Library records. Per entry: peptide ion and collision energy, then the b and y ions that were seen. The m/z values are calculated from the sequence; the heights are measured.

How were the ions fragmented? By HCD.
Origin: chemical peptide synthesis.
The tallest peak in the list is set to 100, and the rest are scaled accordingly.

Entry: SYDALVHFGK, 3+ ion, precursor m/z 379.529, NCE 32
147.113 18 y1
204.134 29 y2
244.634 15 y4^2
251.103 25 b2
294.169 11 y5^2
350.711 20 y6^2
351.203 100 y3
366.130 8 b3
386.229 10 y7^2
437.167 1 b4
443.743 6 y8^2
488.262 93 y4
587.330 70 y5
700.414 37 y6
771.451 9 y7
886.478 6 y8

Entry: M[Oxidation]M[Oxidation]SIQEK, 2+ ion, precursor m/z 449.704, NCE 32
147.113 62 y1
276.155 41 y2
376.186 15 y6^2
404.214 15 y3
517.298 21 y4
604.330 100 y5

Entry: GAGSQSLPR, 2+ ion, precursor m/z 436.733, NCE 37
129.066 40 b2
175.119 21 y1
186.087 13 b3
272.172 60 y2
273.119 6 b4
300.677 1 y5^2
344.193 1 y6^2
385.256 19 y3
472.288 100 y4
600.346 37 y5
687.378 19 y6
744.400 54 y7